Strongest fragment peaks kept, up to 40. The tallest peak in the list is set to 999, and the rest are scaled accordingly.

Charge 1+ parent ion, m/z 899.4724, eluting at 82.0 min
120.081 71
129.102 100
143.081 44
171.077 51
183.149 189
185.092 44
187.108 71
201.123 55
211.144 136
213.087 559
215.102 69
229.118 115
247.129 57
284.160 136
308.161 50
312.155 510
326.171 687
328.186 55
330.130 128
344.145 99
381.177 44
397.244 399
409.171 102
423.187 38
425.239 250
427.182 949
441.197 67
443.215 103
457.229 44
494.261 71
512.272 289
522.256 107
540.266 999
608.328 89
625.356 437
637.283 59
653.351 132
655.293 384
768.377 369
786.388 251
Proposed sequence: LPDVDLDL
Posterior probability: 50%
Could also be: IPDVDLDL (50%)
I/L variants: identical fragment masses.
Neutral mass: 898.465 Da
Assigned peaks (top candidate): 540.266 = b5 | 427.182 = int. PDVD | 326.171 = b3 | 312.155 = int. PDV | 625.356 = a6 | 397.244 = a4 | 655.293 = int. PDVDLD | 768.377 = b7 | 512.272 = a5 | 786.388 = y7 | 425.239 = b4 | 183.149 = a2 | 211.144 = b2 | 653.351 = b6 | 330.130 = int. DVD | 229.118 = y2-18 | 522.256 = b5-18 | 443.215 = int. DVDL | 344.145 = int. DLD | 247.129 = y2 | 328.186 = int. VDL | 457.229 = y4-18

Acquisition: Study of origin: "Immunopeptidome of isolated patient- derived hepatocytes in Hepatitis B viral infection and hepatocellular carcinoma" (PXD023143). Origin (species): Homo sapiens. Sample details: extract: HLA-I bound peptides (immunoprecipitation). Digestion enzyme: none used. Data were collected with HCD fragmentation on Orbitrap Fusion Lumos.